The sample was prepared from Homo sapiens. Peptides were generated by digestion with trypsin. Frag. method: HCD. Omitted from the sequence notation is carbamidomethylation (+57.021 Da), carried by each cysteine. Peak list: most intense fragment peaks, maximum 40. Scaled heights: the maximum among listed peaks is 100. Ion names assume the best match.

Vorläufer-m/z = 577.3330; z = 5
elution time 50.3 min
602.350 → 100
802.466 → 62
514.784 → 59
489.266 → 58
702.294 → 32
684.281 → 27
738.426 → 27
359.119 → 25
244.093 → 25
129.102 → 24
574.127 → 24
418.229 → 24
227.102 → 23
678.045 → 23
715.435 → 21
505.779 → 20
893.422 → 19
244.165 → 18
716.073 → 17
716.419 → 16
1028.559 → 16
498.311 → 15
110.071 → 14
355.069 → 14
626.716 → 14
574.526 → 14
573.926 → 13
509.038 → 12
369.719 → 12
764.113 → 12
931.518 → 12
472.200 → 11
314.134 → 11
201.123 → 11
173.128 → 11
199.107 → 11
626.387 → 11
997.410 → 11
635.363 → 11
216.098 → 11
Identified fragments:
m/z 244.165: y(2)
m/z 738.426: y(6)
m/z 369.719: y(6)++
m/z 626.387: y(15)+++
m/z 764.113: y(19)+++
m/z 893.422: b(8)
m/z 635.363: b(16)+++
m/z 678.045: b(17)+++
m/z 129.102: y(1)-H2O
m/z 573.926: prec-NH3^5
m/z 110.071: imm(H)
m/z 574.127: prec-NH3^5 iso1
m/z 626.716: y(15)+++ iso1
Possible identities:
1. KGLYMANDLKLLRHHLQIPIHFPK [90%]
Theoretical neutral mass: 2881.6265 Da; Intensity explained: 25%; Bond coverage: 7 of 23; Species: Homo sapiens; Precursor neutral mass: 2881.629 Da; Stretches of unproven order: K1-M5, A6-D8, K10-L16, P19-F22, P23-K24